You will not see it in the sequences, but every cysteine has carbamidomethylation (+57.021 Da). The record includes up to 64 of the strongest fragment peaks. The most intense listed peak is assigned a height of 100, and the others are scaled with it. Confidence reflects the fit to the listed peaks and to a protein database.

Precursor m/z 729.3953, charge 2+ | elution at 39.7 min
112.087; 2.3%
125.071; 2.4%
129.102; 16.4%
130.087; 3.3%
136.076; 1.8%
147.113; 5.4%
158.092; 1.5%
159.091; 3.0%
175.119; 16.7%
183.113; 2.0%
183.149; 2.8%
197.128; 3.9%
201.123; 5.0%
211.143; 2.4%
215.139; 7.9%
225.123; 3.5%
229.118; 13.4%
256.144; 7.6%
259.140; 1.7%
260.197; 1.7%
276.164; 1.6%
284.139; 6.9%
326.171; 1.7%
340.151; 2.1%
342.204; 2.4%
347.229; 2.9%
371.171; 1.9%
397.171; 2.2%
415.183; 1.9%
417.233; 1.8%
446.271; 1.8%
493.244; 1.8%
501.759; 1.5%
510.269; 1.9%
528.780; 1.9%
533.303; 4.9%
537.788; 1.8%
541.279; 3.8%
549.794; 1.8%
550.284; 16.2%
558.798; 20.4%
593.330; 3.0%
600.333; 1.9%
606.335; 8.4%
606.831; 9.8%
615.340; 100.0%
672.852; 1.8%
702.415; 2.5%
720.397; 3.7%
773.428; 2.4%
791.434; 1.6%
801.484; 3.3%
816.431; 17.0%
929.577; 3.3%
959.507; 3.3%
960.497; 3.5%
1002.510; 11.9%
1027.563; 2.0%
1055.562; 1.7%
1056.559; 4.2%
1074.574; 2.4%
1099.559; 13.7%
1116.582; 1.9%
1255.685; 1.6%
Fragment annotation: y1 = 175.119 | y2 = 276.164 | y4 = 446.271 | y5 = 533.303 | y8++ = 417.233 | y9++ = 510.269 | y10 = 1116.582 | y10++ = 558.798 | y11++ = 615.340 | y12++ = 672.852 | b2 = 229.118 | b3 = 342.204 | y1-NH3 = 158.092 | y2-NH3 = 259.140 | y8-NH3 = 816.431 | y9-NH3 = 1002.510 | y9-NH3++ = 501.759 | y10-NH3 = 1099.559 | y10-H2O++ = 549.794 | y10-NH3++ = 550.284 | y11-H2O++ = 606.335 | y11-NH3++ = 606.831 | a2 = 201.123 | parent-H2O++ = 720.397 | LP-CO internal = 183.149 | LT-H2O internal = 197.128 | LP internal = 211.143 | LT internal = 215.139 | PW-CO internal = 256.144 | PW internal = 284.139 | DLP internal = 326.171 | PWS internal = 371.171 | Imm-R-NH3 = 112.087 | Imm-W = 159.091
Proposed peptide: LDLPWSGRSGLTR
Certainty: 0.99
PTMs: none
Chemical formula: C64H104N20O19
Calculated monoisotopic mass: 1456.7787 Da
Backbone bonds with an ion: 9 of 12
Likely interfering peptide: ELDGIKVNLQSLK [z=2] - y1 = 147.113 | y2 = 260.197 | y3 = 347.229 | b4 = 415.183 | y6 = 702.415 | y7 = 801.484 | y8 = 929.577

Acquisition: Recorded for this sample: run type: standard. Fragmentation technique: HCD. Origin: chemical peptide synthesis.